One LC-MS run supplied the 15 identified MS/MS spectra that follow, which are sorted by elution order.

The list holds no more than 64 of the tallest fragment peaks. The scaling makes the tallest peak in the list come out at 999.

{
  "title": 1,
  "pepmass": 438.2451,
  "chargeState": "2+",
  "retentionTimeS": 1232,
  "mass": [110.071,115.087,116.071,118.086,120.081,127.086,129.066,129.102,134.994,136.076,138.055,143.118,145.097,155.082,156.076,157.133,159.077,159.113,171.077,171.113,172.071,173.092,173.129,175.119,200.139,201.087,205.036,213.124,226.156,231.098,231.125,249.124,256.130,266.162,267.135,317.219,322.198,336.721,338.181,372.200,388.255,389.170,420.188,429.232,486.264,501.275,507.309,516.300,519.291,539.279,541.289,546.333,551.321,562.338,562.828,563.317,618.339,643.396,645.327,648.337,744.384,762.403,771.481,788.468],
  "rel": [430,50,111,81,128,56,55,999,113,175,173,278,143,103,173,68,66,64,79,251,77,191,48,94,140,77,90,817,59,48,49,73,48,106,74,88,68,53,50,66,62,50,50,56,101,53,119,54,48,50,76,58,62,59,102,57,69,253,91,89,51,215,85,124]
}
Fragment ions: 118.09 -> y1+ +V, 317.22 -> y3+ +KA, 388.26 -> y4+ +A, 618.34 -> y6+ +TE, 762.40 -> y8+ +GS, 171.11 -> b2+ +LG, 744.38 -> y8-H2O+, 143.12 -> a2+
Best hit: LGSTEAKAV, probability 0.90
Mods: none | Observed mass: 874.476 Da

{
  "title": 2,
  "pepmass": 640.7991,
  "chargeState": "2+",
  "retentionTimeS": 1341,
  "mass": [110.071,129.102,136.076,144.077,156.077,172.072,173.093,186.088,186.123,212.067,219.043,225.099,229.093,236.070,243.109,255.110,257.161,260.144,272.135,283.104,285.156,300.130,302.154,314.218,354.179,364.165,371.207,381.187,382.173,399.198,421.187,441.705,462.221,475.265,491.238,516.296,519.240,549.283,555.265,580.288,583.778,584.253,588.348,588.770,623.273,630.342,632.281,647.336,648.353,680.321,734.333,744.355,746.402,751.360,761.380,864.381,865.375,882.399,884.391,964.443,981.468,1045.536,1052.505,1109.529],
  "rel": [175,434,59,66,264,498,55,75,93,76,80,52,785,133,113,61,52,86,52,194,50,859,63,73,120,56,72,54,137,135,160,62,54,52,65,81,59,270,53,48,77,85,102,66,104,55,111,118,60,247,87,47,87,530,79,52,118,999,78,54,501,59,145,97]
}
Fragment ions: 236.07 -> y2+ +NC, 364.17 -> y3+ +K, 421.19 -> y4+ +G, 549.28 -> y5+ +K, 680.32 -> y6+ +M, 751.36 -> y7+ +A, 882.40 -> y8+ +M, 441.71 -> y8++, 981.47 -> y9+ +V, 491.24 -> y9++, 1052.51 -> y10+ +A, 1109.53 -> y11+ +G, 555.27 -> y11++, 583.78 -> y12++ +G, 172.07 -> b2+ +NG, 229.09 -> b3+ +G, 300.13 -> b4+ +A, 399.20 -> b5+ +V, 1045.54 -> b11+, 580.29 -> b12++ +N, 219.04 -> y2-NH3+, 734.33 -> y7-NH3+, 865.38 -> y8-NH3+, 964.44 -> y9-NH3+, 212.07 -> b3-NH3+, 283.10 -> b4-NH3+, 381.19 -> b5-H2O+, 382.17 -> b5-NH3+, 584.25 -> b7-NH3+, 144.08 -> a2+, 272.14 -> a4+, 371.21 -> a5+, 632.28 -> parent-NH3++, 186.09 -> internal GGA, 186.12 -> internal KG, 260.14 -> internal MK, 285.16 -> internal GGAV, 302.15 -> internal AVM, 314.22 -> internal KGK, 462.22 -> internal MAMK
Best hit: NGGAVMAMKGKNC, probability 0.99
Mods: none | Observed mass: 1279.584 Da

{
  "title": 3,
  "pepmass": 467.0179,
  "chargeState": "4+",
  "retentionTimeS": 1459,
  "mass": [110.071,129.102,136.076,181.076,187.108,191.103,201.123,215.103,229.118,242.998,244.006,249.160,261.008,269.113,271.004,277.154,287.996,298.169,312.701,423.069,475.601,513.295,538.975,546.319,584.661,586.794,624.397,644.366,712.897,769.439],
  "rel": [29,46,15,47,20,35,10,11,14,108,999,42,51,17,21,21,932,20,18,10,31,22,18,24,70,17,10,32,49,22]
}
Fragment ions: 624.40 -> y5+, 312.70 -> y5++, 644.37 -> y10++, 712.90 -> y11++ +H, 475.60 -> y11+++, 769.44 -> y12++ +I, 546.32 -> y13+++ +V, 584.66 -> y14+++ +D, 229.12 -> b2+ +ID, 513.30 -> b8++, 201.12 -> a2+, 110.07 -> imm(H), 136.08 -> imm(Y)
Best hit: IDVIHYRKTDAKRLH, probability 0.90
Mods: none | Observed mass: 1864.042 Da

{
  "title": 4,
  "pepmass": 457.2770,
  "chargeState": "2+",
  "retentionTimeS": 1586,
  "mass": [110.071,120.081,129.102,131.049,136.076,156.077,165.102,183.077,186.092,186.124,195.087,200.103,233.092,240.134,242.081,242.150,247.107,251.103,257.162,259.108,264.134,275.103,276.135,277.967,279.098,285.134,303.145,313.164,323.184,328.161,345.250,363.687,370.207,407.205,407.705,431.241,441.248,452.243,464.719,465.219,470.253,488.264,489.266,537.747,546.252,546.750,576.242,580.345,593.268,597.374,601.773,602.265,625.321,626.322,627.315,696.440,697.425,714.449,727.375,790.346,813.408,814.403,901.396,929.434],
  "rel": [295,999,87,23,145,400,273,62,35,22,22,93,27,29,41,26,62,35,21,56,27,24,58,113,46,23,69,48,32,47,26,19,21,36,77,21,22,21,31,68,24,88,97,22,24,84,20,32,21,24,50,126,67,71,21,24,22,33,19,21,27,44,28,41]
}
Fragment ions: 345.25 -> y3+ +KVV, 714.45 -> y6+ +QIQ, 200.10 -> b2+ +AQ, 328.16 -> b3+ +Q, 441.25 -> b4+ +I, 697.43 -> y6-NH3+, 183.08 -> b2-NH3+
Best hit: AQQIQKVV, probability 0.90
Mods: none | Observed mass: 912.539 Da

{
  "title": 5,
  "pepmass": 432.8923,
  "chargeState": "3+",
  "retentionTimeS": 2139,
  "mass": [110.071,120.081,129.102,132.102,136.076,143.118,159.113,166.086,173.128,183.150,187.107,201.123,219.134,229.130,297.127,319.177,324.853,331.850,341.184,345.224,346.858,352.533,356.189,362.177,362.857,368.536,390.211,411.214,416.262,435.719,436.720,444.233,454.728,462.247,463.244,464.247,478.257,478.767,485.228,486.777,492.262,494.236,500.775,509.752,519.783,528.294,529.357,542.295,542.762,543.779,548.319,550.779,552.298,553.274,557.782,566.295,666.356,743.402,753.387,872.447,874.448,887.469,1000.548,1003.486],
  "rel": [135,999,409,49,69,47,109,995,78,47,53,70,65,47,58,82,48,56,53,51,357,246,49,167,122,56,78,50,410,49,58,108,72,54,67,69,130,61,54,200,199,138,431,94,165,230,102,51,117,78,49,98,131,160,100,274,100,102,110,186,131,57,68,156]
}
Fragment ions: 166.09 -> y1+ +F, 297.13 -> y2+ +M, 444.23 -> b7++, 1000.55 -> b8+ +L, 500.78 -> b8++, 566.30 -> b9++ +M, 435.72 -> b7-NH3++, 492.26 -> b8-NH3++, 557.78 -> b9-NH3++, 120.08 -> imm(F)
Best hit: KESRKEELMF, probability 0.90
Mods: none | Observed mass: 1295.655 Da

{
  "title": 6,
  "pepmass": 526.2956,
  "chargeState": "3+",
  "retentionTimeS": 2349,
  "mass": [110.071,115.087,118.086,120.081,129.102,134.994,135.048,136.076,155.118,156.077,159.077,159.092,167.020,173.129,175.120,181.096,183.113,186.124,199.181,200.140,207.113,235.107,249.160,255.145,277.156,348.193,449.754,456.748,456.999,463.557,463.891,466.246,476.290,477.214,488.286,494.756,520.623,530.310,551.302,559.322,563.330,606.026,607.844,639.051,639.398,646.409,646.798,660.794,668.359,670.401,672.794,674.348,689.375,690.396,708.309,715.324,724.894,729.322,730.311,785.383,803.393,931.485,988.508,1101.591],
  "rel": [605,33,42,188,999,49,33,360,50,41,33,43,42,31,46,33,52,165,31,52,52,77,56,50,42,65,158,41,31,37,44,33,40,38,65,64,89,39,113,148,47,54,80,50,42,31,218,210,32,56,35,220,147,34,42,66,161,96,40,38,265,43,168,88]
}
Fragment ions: 488.29 -> y4+, 559.32 -> y5+ +A, 674.35 -> y6+ +D, 803.39 -> y7+ +E, 931.49 -> y8+ +K, 466.25 -> y8++, 988.51 -> y9+ +G, 494.76 -> y9++, 1101.59 -> y10+ +L, 551.30 -> y10++, 607.84 -> y11++ +L, 689.38 -> y12++ +Y, 724.89 -> y13++ +A, 200.14 -> b2+ +KA, 476.29 -> b4+ +YL, 785.38 -> y7-H2O+, 183.11 -> b2-NH3+, 520.62 -> parent-NH3+++, 348.19 -> internal AYL, 136.08 -> imm(Y)
Best hit: KAYLLGKEDAAREI, probability 0.99
Mods: none | Observed mass: 1575.865 Da

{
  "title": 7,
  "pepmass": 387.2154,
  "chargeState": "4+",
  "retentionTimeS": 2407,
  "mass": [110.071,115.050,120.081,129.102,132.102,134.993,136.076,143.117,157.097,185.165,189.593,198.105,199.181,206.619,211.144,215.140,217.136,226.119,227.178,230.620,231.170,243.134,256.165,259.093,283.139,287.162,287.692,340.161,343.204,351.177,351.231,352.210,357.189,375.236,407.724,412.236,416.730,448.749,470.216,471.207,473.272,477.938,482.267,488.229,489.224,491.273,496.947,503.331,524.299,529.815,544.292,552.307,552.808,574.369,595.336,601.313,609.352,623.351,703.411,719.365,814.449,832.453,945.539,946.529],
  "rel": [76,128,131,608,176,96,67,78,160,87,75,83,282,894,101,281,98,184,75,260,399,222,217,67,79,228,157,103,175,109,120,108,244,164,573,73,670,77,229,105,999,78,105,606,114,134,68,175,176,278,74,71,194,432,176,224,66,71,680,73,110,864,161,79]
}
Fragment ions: 132.10 -> y1+ +L, 375.24 -> y3+ +RS, 503.33 -> y4+ +K, 574.37 -> y5+ +A, 703.41 -> y6+ +E, 352.21 -> y6++, 832.45 -> y7+ +E, 416.73 -> y7++, 945.54 -> y8+ +I, 473.27 -> y8++, 529.82 -> y9++ +I, 595.34 -> y10++ +M, 477.94 -> y12+++ +NK, 496.95 -> y13+++ +G, 115.05 -> b2+ +GG, 357.19 -> b4+ +NK, 488.23 -> b5+ +M, 601.31 -> b6+ +I, 343.20 -> y6-H2O++, 814.45 -> y7-H2O+, 407.72 -> y7-H2O++, 340.16 -> b4-NH3+, 470.22 -> b5-H2O+, 471.21 -> b5-NH3+, 199.18 -> internal II-CO, 215.14 -> internal IE-CO, 227.18 -> internal II, 243.13 -> internal IE, 259.09 -> internal EE
Best hit: GGNKMIIEEAKRSL, probability 0.99
Mods: none | Observed mass: 1544.832 Da

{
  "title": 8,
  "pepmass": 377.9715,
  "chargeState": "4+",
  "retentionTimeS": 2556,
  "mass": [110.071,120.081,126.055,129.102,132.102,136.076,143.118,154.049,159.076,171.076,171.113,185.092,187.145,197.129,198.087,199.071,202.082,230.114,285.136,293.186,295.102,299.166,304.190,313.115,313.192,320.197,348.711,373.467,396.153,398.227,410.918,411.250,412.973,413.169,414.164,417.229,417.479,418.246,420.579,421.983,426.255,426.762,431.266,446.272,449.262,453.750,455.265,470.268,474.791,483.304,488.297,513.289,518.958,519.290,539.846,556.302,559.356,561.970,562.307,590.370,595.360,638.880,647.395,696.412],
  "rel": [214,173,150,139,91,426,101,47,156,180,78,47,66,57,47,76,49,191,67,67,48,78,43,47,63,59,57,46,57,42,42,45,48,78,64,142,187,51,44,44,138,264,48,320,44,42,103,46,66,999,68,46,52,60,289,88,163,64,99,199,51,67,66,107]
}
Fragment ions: 132.10 -> y1+ +L, 446.27 -> y4+ +GRT, 559.36 -> y5+ +L, 696.41 -> y6+ +H, 348.71 -> y6++, 426.76 -> y7++ +R, 483.30 -> y8++ +L, 539.85 -> y9++ +I, 590.37 -> y10++ +T, 647.40 -> y11++ +N, 418.25 -> y7-NH3++, 474.79 -> y8-NH3++, 638.88 -> y11-NH3++, 198.09 -> b2-H2O+, 199.07 -> b2-NH3+, 313.12 -> b3-NH3+, 414.16 -> b4-NH3+, 398.23 -> b7-H2O++, 373.47 -> parent-H2O++++, 143.12 -> internal LG-CO, 171.11 -> internal LG, 202.08 -> internal SN, 110.07 -> imm(H)
Best hit: QSNTILRHLGRTL, probability 0.99
Mods: none | Observed mass: 1507.857 Da

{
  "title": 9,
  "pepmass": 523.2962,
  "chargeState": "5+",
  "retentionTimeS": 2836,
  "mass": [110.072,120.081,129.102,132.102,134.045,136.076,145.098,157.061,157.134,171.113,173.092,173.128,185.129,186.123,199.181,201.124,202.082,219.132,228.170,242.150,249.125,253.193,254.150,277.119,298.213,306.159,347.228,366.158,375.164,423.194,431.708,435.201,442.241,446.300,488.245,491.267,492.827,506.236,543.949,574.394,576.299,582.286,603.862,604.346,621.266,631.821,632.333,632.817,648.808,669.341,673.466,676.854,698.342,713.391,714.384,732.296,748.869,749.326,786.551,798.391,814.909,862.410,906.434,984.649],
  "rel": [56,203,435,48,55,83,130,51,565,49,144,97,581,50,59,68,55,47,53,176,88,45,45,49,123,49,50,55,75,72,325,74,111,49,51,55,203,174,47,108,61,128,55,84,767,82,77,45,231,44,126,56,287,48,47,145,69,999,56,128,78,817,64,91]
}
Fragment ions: 132.10 -> y1+ +L, 219.13 -> y2+ +S, 347.23 -> y3+ +K, 446.30 -> y4+ +V, 574.39 -> y5+ +K, 673.47 -> y6+ +V, 786.55 -> y7+ +I, 984.65 -> y9+ +PT, 492.83 -> y9++, 202.08 -> b2+ +SN, 676.85 -> b13++, 814.91 -> b15++ +FE, 201.12 -> y2-H2O+, 120.08 -> imm(F)
Best hit: SNGKPRDNKQAGVFEPTIVKVKSL, probability 0.90
Mods: none | Observed mass: 2611.445 Da
Looks chimeric with: ALLQDAERM/2 at m/z 523.77, with 185.13 -> b2+, 298.21 -> b3+, 306.16 -> y2+, 435.20 -> y3+, 621.27 -> y5+, 749.33 -> y6+, 862.41 -> y7+

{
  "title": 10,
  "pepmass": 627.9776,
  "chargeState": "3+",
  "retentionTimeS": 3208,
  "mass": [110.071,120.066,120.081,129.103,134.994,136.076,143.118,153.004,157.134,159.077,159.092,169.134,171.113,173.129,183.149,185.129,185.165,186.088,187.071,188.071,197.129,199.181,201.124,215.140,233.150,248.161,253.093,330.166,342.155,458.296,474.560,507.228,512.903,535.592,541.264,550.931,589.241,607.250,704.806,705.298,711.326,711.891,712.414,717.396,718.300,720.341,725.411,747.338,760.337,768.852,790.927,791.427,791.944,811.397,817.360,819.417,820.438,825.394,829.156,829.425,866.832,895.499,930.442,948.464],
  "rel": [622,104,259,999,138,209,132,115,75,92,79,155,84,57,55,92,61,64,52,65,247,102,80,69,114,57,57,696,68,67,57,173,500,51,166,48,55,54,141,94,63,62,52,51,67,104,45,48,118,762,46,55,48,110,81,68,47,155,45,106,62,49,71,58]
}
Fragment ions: 120.07 -> y1+ +T, 233.15 -> y2+ +L, 607.25 -> b5+, 720.34 -> b6+ +L, 819.42 -> b7+ +V, 948.46 -> b8+ +E, 711.33 -> b12++, 768.85 -> b13++ +D, 825.39 -> b14++ +I, 215.14 -> y2-H2O+, 589.24 -> b5-H2O+, 930.44 -> b8-H2O+, 760.34 -> b13-NH3++, 110.07 -> imm(H)
Best hit: KSMEMLVEHQAHDILT, probability 0.99
Mods: none | Observed mass: 1880.911 Da

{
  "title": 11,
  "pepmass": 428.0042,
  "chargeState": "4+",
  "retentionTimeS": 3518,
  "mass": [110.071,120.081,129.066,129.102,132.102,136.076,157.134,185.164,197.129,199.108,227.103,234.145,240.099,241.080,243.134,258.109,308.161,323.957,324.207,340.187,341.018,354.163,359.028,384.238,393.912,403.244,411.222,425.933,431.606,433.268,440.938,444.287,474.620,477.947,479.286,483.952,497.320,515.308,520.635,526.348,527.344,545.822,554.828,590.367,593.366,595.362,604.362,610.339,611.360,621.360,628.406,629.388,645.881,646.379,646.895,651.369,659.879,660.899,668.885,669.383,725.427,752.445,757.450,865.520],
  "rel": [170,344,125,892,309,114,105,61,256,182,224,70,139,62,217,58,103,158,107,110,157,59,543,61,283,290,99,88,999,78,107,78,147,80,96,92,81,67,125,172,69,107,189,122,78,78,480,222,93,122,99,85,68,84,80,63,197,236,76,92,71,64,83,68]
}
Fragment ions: 132.10 -> y1+ +L, 479.29 -> y8++, 526.35 -> b4+, 752.45 -> b6+ +PE, 865.52 -> b7+ +I, 433.27 -> b7++, 497.32 -> b8++ +K, 554.83 -> b9++ +D, 604.36 -> b10++ +V, 403.24 -> b10+++, 660.90 -> b11++ +I, 440.94 -> b11+++, 725.43 -> b12++ +E, 483.95 -> b12+++, 243.13 -> y2-NH3+, 545.82 -> b9-H2O++, 595.36 -> b10-H2O++, 340.19 -> internal PEI
Best hit: QRLKPEIKDVIEQL, probability 0.99
Mods: none | Observed mass: 1707.988 Da

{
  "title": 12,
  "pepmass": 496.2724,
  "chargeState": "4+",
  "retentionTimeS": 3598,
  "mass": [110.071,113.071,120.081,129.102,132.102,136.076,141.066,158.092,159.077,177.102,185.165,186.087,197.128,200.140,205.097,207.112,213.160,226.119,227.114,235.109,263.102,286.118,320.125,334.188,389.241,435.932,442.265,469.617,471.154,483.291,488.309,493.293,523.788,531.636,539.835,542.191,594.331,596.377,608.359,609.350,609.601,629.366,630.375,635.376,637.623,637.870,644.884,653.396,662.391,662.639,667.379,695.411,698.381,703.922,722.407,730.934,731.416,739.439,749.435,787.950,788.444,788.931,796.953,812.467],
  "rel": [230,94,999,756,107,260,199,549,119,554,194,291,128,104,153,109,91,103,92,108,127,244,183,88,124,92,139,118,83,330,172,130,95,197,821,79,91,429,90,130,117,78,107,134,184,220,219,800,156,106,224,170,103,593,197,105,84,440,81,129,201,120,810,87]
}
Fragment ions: 227.11 -> y2+ +HA, 483.29 -> y8++, 539.84 -> y9++ +L, 596.38 -> y10++ +I, 653.40 -> y11++ +N, 435.93 -> y11+++, 703.92 -> y12++ +T, 469.62 -> y12+++, 739.44 -> y13++ +A, 493.29 -> y13+++, 796.95 -> y14++ +D, 531.64 -> y14+++, 186.09 -> b2+ +NA, 644.88 -> y11-NH3++, 695.41 -> y12-NH3++, 730.93 -> y13-NH3++, 787.95 -> y14-H2O++, 788.44 -> y14-NH3++, 158.09 -> a2+, 177.10 -> internal GF-CO, 205.10 -> internal GF, 235.11 -> internal FD-CO, 263.10 -> internal FD, 320.13 -> internal GFD, 442.27 -> internal TNIL, 110.07 -> imm(H), 120.08 -> imm(F)
Best hit: NAGFDATNILNKLRARHA, probability 0.99
Mods: none | Observed mass: 1981.060 Da

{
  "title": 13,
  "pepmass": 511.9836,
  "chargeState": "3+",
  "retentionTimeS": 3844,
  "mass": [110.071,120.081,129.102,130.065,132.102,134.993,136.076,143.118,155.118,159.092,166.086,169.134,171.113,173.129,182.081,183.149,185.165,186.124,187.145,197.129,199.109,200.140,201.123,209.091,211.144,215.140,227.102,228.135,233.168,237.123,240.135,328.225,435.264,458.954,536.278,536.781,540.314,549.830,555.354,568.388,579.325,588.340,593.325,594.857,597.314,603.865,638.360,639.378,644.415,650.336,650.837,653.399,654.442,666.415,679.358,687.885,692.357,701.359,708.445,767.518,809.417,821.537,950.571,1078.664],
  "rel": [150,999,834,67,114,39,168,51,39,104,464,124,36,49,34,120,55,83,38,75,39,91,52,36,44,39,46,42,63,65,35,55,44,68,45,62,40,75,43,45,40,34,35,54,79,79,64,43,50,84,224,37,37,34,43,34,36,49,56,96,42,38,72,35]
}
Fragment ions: 132.10 -> y1+ +L, 328.23 -> y3+ +PV, 211.14 -> b2+ +PL, 708.45 -> b6+, 821.54 -> b7+ +L, 950.57 -> b8+ +E, 1078.66 -> b9+ +K, 603.87 -> b10++ +Q, 653.40 -> y11-H2O++, 594.86 -> b10-H2O++, 183.15 -> a2+
Best hit: PLLREVLEKQPVL, probability 0.90
Mods: none | Observed mass: 1532.929 Da

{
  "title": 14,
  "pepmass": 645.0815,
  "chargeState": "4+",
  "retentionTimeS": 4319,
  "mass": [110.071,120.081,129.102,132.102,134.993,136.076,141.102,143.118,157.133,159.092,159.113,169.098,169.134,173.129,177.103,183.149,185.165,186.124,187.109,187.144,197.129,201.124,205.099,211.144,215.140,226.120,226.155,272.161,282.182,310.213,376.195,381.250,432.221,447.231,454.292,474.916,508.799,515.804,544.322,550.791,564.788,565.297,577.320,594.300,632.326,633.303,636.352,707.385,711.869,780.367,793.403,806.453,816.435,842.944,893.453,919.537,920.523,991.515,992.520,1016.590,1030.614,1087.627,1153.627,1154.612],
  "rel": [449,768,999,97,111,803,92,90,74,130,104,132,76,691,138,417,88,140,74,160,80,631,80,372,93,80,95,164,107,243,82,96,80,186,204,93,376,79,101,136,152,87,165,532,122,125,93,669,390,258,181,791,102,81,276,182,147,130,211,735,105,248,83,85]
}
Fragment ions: 132.10 -> y1+ +I, 432.22 -> y3+ +HY, 1153.63 -> y9+, 577.32 -> y9++, 711.87 -> y12++ +PGD, 474.92 -> y12+++, 793.40 -> y13++ +Y, 842.94 -> y14++ +V, 633.30 -> b7+, 780.37 -> b8+ +F, 893.45 -> b9+ +L, 447.23 -> b9++, 992.52 -> b10+ +V, 120.08 -> b3-H2O++, 636.35 -> internal PGDPLR, 110.07 -> imm(H), 136.08 -> imm(Y)
Best hit: AGKFGGDFLVYPGDPLRFHAHYI, probability 0.90
Mods: none | Observed mass: 2576.297 Da

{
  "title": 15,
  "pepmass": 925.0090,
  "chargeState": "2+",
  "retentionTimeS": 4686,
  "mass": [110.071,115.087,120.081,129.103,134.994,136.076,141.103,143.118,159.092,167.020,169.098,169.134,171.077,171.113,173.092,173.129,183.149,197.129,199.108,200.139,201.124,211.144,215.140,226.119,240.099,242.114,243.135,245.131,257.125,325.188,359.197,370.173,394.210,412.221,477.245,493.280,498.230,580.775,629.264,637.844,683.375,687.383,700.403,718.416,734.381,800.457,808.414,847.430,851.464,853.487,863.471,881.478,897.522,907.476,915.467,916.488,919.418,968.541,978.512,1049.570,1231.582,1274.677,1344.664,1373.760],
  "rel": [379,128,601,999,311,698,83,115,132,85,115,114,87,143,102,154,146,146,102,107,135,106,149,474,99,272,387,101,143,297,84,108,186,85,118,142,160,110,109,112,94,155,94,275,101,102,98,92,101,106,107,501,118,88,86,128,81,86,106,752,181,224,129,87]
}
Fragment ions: 800.46 -> y8+, 968.54 -> y10+ +PA, 718.42 -> b6+, 881.48 -> b7+ +Y, 1049.57 -> b9+ +PA, 1274.68 -> b11+ +PQ, 637.84 -> b11++, 1373.76 -> b12+ +V, 687.38 -> b12++, 853.49 -> y9-H2O+, 700.40 -> b6-H2O+, 863.47 -> b7-H2O+, 808.41 -> b15-NH3++, 916.49 -> parent-NH3++, 325.19 -> internal PQV, 394.21 -> internal PAPQ, 412.22 -> internal PQVS, 493.28 -> internal PAPQV, 120.08 -> imm(F), 136.08 -> imm(Y)
Best hit: KLEFSIYPAPQVSTAVV, probability 0.90
Mods: none | Observed mass: 1848.003 Da

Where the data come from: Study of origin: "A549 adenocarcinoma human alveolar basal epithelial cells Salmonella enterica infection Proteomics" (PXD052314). Species in the dataset: Escherichia coli and Homo sapiens. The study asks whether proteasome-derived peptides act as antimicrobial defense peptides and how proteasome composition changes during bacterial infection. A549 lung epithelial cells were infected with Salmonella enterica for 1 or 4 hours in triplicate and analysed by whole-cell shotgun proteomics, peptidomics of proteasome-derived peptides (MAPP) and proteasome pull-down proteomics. Conditions of this sample: strain: A549; material: cells. Enzyme field: none; sample not digested. The instrument in this experiment was Orbitrap Exploris 480; ions were fragmented by HCD.